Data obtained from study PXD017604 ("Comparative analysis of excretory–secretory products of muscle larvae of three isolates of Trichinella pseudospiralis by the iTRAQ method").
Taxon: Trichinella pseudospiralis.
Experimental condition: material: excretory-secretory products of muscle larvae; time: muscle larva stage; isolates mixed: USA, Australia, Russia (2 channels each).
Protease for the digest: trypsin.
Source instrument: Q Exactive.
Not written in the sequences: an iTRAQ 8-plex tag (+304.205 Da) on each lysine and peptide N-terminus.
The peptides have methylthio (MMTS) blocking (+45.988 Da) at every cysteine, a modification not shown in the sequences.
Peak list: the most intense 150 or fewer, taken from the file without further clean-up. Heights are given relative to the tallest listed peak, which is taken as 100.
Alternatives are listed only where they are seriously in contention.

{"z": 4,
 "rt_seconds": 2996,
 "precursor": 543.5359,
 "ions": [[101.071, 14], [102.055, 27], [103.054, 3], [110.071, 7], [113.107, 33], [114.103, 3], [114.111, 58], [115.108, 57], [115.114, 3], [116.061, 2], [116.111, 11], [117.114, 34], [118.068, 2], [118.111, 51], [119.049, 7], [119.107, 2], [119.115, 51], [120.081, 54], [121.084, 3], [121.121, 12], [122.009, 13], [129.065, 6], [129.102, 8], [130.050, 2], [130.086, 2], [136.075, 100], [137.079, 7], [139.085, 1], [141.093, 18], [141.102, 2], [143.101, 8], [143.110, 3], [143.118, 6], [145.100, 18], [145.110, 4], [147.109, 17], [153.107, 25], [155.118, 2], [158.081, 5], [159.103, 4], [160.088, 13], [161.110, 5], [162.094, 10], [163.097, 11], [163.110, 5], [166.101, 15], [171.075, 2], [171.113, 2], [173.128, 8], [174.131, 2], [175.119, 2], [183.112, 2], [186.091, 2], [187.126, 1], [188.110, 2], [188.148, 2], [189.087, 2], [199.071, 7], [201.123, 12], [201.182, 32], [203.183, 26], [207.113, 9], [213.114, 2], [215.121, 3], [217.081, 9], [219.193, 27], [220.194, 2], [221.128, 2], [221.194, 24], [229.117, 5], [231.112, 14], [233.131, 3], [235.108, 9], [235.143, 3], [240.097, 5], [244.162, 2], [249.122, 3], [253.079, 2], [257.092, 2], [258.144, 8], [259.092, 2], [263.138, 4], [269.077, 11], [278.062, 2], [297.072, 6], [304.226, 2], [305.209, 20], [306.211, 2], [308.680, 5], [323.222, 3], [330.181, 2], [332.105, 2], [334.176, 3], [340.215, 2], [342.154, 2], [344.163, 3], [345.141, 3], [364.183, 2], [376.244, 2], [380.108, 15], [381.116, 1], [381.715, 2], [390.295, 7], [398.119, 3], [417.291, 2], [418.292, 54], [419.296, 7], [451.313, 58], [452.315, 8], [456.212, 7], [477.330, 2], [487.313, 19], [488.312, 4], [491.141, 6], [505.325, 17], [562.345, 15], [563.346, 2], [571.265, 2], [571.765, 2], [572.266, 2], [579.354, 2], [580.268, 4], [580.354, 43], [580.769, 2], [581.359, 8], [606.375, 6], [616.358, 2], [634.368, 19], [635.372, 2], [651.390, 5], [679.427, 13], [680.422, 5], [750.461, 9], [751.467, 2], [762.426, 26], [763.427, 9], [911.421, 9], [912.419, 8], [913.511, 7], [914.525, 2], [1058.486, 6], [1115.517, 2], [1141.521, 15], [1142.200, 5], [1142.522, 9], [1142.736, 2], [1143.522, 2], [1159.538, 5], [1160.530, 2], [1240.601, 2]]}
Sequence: LSEQCFTVYAVEK
Conf.: 0.99
Modifications: only the fixed ones
Molecular formula: C83[13C]14H155N21[15N]2O28S2
Mass error: -5.5 ppm
Matched intensity: 67%
Bond coverage: 12 of 12
Measured neutral mass: 2170.114 Da
Residues whose order the peaks leave open: none
Assigned peaks: 101.071 imm. Q | 102.055 imm. E | 113.107 tag reporter | 114.103 tag reporter | 114.111 tag reporter | 115.108 tag reporter | 115.114 tag reporter | 116.111 tag reporter | 117.114 tag reporter | 118.111 tag reporter | 119.107 tag reporter | 119.115 tag reporter | 121.121 tag reporter | 136.075 imm. Y | 137.079 imm. Y iso1 | 143.118 int. AV-CO | 171.113 int. AV | 173.128 int. TV-CO | 174.131 int. TV-CO iso1 | 183.112 int. TV-H2O | 189.087 int. SE-CO | 199.071 int. SE-H2O | 201.123 int. TV | 207.113 int. YA-CO | 217.081 int. SE | 221.128 int. FT-CO | 229.117 int. VE | 231.112 int. FT-H2O | 235.108 int. YA | 235.143 int. VY-CO | 249.122 int. FT | 263.138 int. VY | 269.077 int. CF-CO | 278.062 int. QC | 297.072 int. CF | 305.209 whole tag | 306.211 whole tag iso1 | 334.176 int. VYA | 340.215 y3++ | 345.141 int. SEQ | 364.183 int. TVY | 380.108 int. CFT-H2O | 381.116 int. CFT-H2O iso1 | 390.295 a1 | 398.119 int. CFT | 418.292 b1 | 419.296 b1 iso1 | 451.313 y1 | 452.315 y1 iso1 | 477.330 a2 | 487.313 b2-H2O | 488.312 b2-H2O iso1 | 505.325 b2 | 562.345 y2-H2O | 563.346 y2-H2O iso1 | 580.354 y2 | 581.359 y2 iso1 | 606.375 a3 | 616.358 b3-H2O | 634.368 b3 | 635.372 b3 iso1 | 679.427 y3 | 750.461 y4 | 751.467 y4 iso1 | 762.426 b4 | 763.427 b4 iso1 | 911.421 b5 | 912.419 b5 iso1 | 913.511 y5 | 1058.486 b6 | 1141.521 b7-H2O | 1142.522 b7-H2O iso1 | 1143.522 b7-H2O iso2 | 1159.538 b7 | 1240.601 b8-H2O